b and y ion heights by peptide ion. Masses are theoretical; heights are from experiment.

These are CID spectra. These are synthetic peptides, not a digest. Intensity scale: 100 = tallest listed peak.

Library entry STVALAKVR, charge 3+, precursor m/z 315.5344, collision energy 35
175.119 <3> [y1]
189.087 <19> [b2]
237.163 <5> [y4++]
274.187 <1> [y2]
288.155 <8> [b3]
293.705 <2> [y5++]
329.224 <5> [y6++]
336.208 <1> [b7++]
359.193 <1> [b4]
378.758 <100> [y7++]
385.742 <1> [b8++]
402.282 <1> [y3]
429.282 <11> [y8++]
472.277 <1> [b5]
473.319 <1> [y4]
543.314 <1> [b6]
586.404 <1> [y5]
657.441 <1> [y6]
756.509 <1> [y7]

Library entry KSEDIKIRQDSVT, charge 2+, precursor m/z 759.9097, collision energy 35
216.134 <1> [b2]
219.134 <1> [y2]
306.166 <1> [y3]
345.177 <5> [b3]
351.195 <1> [b6++]
353.180 <1> [y6++]
421.193 <1> [y4]
460.204 <26> [b4]
473.769 <1> [y8++]
485.788 <3> [b8++]
530.311 <6> [y9++]
549.251 <11> [y5]
549.817 <11> [b9++]
573.288 <13> [b5]
587.825 <5> [y10++]
607.330 <77> [b10++]
650.846 <22> [b11++]
652.346 <10> [y11++]
695.862 <54> [y12++]
700.381 <100> [b12++]
701.383 <76> [b6]
705.353 <40> [y6]
814.467 <11> [b7]
818.437 <33> [y7]
946.532 <41> [y8]
970.568 <9> [b8]
1059.616 <50> [y9]
1098.627 <2> [b9]
1174.643 <13> [y10]
1213.654 <4> [b10]
1300.686 <1> [b11]
1303.685 <6> [y11]
1390.717 <8> [y12]
1399.754 <1> [b12]

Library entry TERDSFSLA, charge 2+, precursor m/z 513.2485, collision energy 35
203.139 <14> [y2]
231.098 <2> [b2]
251.616 <1> [b4++]
290.171 <5> [y3]
295.132 <1> [b5++]
368.667 <2> [b6++]
387.199 <5> [b3]
398.203 <1> [y7++]
437.239 <12> [y4]
462.725 <1> [y8++]
468.725 <100> [b8++]
502.226 <3> [b4]
524.271 <1> [y5]
589.258 <4> [b5]
639.298 <1> [y6]
736.326 <22> [b6]
795.400 <6> [y7]
823.358 <41> [b7]
924.442 <1> [y8]
936.442 <5> [b8]

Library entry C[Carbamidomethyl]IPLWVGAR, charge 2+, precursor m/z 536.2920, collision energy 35
175.119 <1> [y1]
246.156 <38> [y2]
274.122 <28> [b2]
303.178 <3> [y3]
371.175 <1> [b3]
399.735 <14> [y7++]
402.246 <3> [y4]
456.277 <1> [y8++]
484.259 <6> [b4]
588.325 <3> [y5]
670.338 <2> [b5]
701.409 <1> [y6]
769.407 <2> [b6]
798.462 <100> [y7]
826.428 <1> [b7]
897.465 <1> [b8]
911.546 <1> [y8]

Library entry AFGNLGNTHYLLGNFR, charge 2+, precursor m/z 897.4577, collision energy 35
276.134 <1> [b3]
322.187 <5> [y2]
390.177 <4> [b4]
436.230 <7> [y3]
493.252 <75> [y4]
503.261 <9> [b5]
510.275 <2> [y8++]
538.251 <1> [b10++]
560.283 <3> [b6]
560.799 <3> [y9++]
606.336 <64> [y5]
617.820 <4> [y10++]
646.331 <14> [y11++]
651.336 <1> [b12++]
674.326 <3> [b7]
702.873 <21> [y12++]
719.420 <81> [y6]
736.868 <1> [b14++]
759.894 <21> [y13++]
775.373 <6> [b8]
788.405 <75> [y14++]
861.939 <18> [y15++]
882.483 <77> [y7]
912.432 <23> [b9]
1019.542 <78> [y8]
1075.496 <44> [b10]
1120.590 <49> [y9]
1188.580 <45> [b11]
1234.633 <28> [y10]
1291.654 <100> [y11]
1301.664 <64> [b12]
1358.685 <7> [b13]
1404.738 <14> [y12]
1472.728 <9> [b14]
1518.781 <1> [y13]
1575.803 <4> [y14]
1619.797 <8> [b15]

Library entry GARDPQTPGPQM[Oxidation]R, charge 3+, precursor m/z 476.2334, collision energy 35
143.087 <1> [b3++]
175.119 <1> [y1]
200.601 <1> [b4++]
225.610 <1> [y3++]
249.127 <1> [b5++]
274.136 <2> [y4++]
285.167 <1> [b3]
302.647 <1> [y5++]
313.156 <4> [b6++]
322.154 <1> [y2]
351.174 <100> [y6++]
363.680 <33> [b7++]
400.194 <17> [b4]
401.697 <17> [y7++]
412.206 <5> [b8++]
440.717 <9> [b9++]
450.213 <3> [y3]
465.727 <2> [y8++]
489.244 <1> [b10++]
497.247 <2> [b5]
514.253 <13> [y9++]
547.266 <6> [y4]
553.273 <1> [b11++]
571.767 <1> [y10++]
604.287 <8> [y5]
625.305 <9> [b6]
626.791 <4> [b12++]
649.817 <1> [y11++]
701.340 <55> [y6]
726.353 <42> [b7]
802.388 <3> [y7]
823.406 <1> [b8]
880.427 <1> [b9]
930.446 <1> [y8]
1027.499 <1> [y9]

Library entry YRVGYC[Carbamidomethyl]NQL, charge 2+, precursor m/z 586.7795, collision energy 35
260.160 <3> [y2]
320.166 <19> [b5++]
320.172 <19> [b2]
374.203 <4> [y3]
400.181 <1> [b6++]
419.240 <7> [b3]
457.203 <8> [b7++]
476.262 <5> [b4]
505.248 <1> [y8++]
521.232 <100> [b8++]
534.234 <11> [y4]
639.325 <17> [b5]
697.297 <3> [y5]
754.319 <3> [y6]
799.356 <13> [b6]
853.387 <25> [y7]
913.398 <8> [b7]
1009.488 <1> [y8]
1041.457 <3> [b8]